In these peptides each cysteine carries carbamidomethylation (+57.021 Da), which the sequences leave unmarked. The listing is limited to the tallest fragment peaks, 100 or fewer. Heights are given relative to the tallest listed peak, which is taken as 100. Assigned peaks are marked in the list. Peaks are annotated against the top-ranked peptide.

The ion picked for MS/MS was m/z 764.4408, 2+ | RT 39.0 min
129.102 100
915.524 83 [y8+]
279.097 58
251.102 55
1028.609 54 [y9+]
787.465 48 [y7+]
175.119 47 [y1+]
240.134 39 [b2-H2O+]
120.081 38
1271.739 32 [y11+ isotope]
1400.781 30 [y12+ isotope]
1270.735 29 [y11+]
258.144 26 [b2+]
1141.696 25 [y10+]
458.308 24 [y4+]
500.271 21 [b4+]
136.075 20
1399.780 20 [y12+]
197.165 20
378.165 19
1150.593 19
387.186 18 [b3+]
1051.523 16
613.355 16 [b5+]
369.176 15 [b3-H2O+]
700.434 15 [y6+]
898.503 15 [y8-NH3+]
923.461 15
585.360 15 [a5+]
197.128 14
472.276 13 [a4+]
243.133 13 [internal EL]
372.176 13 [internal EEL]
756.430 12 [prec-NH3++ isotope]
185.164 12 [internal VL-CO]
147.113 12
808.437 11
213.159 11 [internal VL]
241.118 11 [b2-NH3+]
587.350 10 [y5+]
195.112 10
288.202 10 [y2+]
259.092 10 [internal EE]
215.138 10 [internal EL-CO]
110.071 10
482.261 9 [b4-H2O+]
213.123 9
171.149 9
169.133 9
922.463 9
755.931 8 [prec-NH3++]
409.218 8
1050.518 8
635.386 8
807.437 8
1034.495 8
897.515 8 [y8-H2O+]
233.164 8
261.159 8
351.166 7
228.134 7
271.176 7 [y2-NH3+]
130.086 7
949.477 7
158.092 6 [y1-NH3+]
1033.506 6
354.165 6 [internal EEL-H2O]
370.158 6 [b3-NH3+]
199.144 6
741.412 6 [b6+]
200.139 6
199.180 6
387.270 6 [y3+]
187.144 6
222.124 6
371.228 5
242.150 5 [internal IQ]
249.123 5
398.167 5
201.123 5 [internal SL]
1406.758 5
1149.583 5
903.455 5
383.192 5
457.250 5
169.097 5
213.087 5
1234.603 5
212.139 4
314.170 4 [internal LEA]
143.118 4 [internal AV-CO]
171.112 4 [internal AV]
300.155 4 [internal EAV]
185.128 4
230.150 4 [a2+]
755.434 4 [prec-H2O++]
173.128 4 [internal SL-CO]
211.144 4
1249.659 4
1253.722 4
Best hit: KEELIQSLEAVLR - near certain
Elemental formula: C67H118N18O22
Calculated mass: 1526.8668 Da
Matched intensity: 55%
Observed mass: 1526.867 Da

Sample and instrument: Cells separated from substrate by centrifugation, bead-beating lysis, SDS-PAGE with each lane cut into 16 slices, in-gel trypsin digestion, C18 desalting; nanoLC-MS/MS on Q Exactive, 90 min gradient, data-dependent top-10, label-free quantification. The peptides result from digestion with trypsin. Tandem mass spectra were obtained on Q Exactive by means of HCD fragmentation.